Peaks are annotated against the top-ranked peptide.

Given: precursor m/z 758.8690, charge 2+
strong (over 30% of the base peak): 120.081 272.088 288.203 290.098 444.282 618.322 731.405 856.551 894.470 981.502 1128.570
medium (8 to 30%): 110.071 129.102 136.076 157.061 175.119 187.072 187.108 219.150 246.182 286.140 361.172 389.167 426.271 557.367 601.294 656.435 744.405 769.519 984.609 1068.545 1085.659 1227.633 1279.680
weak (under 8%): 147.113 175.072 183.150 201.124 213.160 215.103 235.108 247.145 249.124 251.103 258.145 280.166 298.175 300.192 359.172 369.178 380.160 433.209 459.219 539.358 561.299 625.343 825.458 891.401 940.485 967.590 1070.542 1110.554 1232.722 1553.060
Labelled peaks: 175.119 (y1+ +R); 288.203 (y2+ +L); 561.299 (y5+ +TGD); 618.322 (y6+ +G); 731.405 (y7+ +L); 894.470 (y8+ +Y); 981.502 (y9+ +S); 1128.570 (y10+ +F); 1227.633 (y11+ +V); 175.072 (b2+ +SS); 290.098 (b3+ +D); 389.167 (b4+ +V); 601.294 (y6-NH3+); 1110.554 (y10-H2O+); 157.061 (b2-H2O+); 272.088 (b3-H2O+); 361.172 (a4+); 187.108 (DV-CO internal); 215.103 (DV internal); 219.150 (VF-CO internal); 235.108 (FS internal); 247.145 (VF internal); 251.103 (SY internal); 120.081 (Imm-F); 136.076 (Imm-Y)
Likeliest peptide: SSDVFSYLGTGDLR (99%)
PTMs: none; Formula: C66H101N17O24; Theoretical neutral mass: 1515.7205 Da; Explained intensity: 60%; Bond coverage: 10 of 13; From protein: HAMP domain protein (FUT82_15915, A0A0B7H273); Location: 19-32; Order not fixed by the main ion series: T10-D12
Probably co-isolated: ADVFTQSIVLPTVK (2+, m/z 759.43): 147.113 (y1+); 187.072 (b2+); 246.182 (y2+); 286.140 (b3+); 433.209 (b4+); 444.282 (y4+); 557.367 (y5+); 656.435 (y6+); 769.519 (y7+); 856.551 (y8+); 984.609 (y9+); 1085.659 (y10+); 1232.722 (y11+)

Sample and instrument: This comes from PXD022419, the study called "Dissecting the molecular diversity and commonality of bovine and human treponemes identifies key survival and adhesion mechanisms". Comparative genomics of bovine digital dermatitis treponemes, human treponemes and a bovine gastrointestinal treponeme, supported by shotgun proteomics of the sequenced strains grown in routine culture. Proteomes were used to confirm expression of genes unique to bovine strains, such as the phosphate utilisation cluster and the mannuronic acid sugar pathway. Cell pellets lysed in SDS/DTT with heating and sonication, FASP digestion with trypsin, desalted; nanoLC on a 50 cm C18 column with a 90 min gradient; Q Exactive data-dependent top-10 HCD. Sample conditions: organism: Treponema phagedenis; material: cell pellet. The peptides come from proteins digested with trypsin. The experiment used Q Exactive as its mass spectrometer.